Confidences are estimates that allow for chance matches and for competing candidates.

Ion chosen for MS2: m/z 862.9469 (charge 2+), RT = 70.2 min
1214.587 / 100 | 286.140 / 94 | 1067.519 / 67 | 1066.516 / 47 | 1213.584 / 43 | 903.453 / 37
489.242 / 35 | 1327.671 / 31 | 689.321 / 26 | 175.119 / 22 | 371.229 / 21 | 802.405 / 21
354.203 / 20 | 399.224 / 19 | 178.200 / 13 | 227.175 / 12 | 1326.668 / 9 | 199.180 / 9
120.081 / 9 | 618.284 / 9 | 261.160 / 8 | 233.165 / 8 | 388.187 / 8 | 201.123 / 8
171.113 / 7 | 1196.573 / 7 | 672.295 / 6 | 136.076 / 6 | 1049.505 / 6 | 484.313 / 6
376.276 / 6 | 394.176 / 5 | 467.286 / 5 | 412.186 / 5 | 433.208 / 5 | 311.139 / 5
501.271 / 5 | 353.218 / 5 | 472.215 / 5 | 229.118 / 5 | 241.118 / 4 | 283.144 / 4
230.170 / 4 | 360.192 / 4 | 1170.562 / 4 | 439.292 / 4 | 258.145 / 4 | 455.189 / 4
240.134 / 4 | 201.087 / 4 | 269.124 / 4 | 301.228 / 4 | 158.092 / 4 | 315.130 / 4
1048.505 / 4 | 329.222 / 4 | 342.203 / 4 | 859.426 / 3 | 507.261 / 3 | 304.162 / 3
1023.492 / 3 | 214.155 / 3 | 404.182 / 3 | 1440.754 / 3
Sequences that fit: {"LGDLLFYTIAEGQER": "99%"}
Mods: none | Formula: C78H121N19O25 | Theoretical neutral mass: 1723.8781 Da | Error: +0.7 ppm | Matched intensity: 60% | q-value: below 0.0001 | Source protein: Glutaminase liver isoform, mitochondrial (Gls2, Q571F8) | Order not fixed by the main ion series: L1-G2, G12-Q13
Labelled peaks:
286.14 b3+
1066.52 y9+
1213.58 y10+
903.45 y8+
489.24 y4+
689.32 y6+
175.12 y1+
371.23 a4+
802.41 y7+
399.22 b4+
227.18 internal-LL
1326.67 y11+
199.18 internal-LL-CO
120.08 imm F
618.28 y5+
261.16 internal-LF
233.17 internal-LF-CO
201.12 internal-DL-CO
171.11 b2+
672.30 y6-NH3+
136.08 imm Y
394.18 internal-FYT-H2O
412.19 internal-FYT
311.14 internal-FY
472.22 y4-NH3+
229.12 internal-DL
283.14 internal-FY-CO
258.15 a3+
201.09 internal-AE
158.09 y1-NH3+
315.13 internal-EGQ
1048.51 y9-H2O+
342.20 internal-DLL
304.16 y2+

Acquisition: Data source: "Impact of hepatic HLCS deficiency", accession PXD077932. Derived from Mus musculus. Experimental condition: run type: fraction series; material: liver; genotype: Hlcs floxed; time: 24 h fasted; tmt mix: eGFP-injected control and iCre-injected Hlcs liver knockout; fraction: 13. Cleaved with trypsin. Instrument: Orbitrap Fusion Lumos (fragmentation by HCD).